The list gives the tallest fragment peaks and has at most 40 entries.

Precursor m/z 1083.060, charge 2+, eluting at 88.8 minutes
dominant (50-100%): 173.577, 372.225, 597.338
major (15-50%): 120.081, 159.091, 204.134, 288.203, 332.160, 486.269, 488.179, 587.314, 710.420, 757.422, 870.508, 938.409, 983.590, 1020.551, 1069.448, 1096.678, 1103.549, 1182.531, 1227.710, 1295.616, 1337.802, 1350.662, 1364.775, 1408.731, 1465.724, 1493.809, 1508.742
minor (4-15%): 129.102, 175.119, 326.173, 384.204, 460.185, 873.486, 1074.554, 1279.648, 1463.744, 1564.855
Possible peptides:
1) DEGWLAEHMLILGITNPAGK - 99%
Explained intensity: 52%
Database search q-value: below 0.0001
Precursor neutral mass: 2164.105 Da
Order taken from the database: D1-W4, P17-A18, G19-K20
Ion assignments:
| m/z | ion |
|---|---|
| 204.13 | y2 |
| 372.23 | y4 |
| 486.27 | y5 |
| 587.31 | y6 |
| 757.42 | y8 |
| 870.51 | y9 |
| 983.59 | y10 |
| 1096.68 | y11 |
| 1227.71 | y12 |
| 1364.78 | y13 |
| 1493.81 | y14 |
| 1564.86 | y15 |
| 488.18 | b4 |
| 938.41 | b8 |
| 1069.45 | b9 |
| 1182.53 | b10 |
| 1295.62 | b11 |
| 1465.72 | b13 |
| 129.10 | y1-H2O |
| 460.19 | a4 |
| 1074.55 | parent-NH3 2+ |
| 159.09 | immonium W |

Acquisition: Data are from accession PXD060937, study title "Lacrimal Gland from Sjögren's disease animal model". This one is from Mus musculus. Lacrimal glands lysed in 8 M urea buffer, sonicated; 200 µg protein digested with trypsin/Lys-C on S-Trap; nanoLC (C18, 120 min gradient) on Orbitrap Fusion, DDA top-20 HCD, label-free quantitation. Recorded for this sample: material: lacrimal gland; strain: NOR/LtJ (NOD-derived); health: Sjögren's disease model (dry eye); time: 38 weeks of age; extract: urea lysate, S-Trap tryptic digest. The peptides come from proteins digested with trypsin. How were the spectra acquired? On Orbitrap Fusion ETD, using HCD.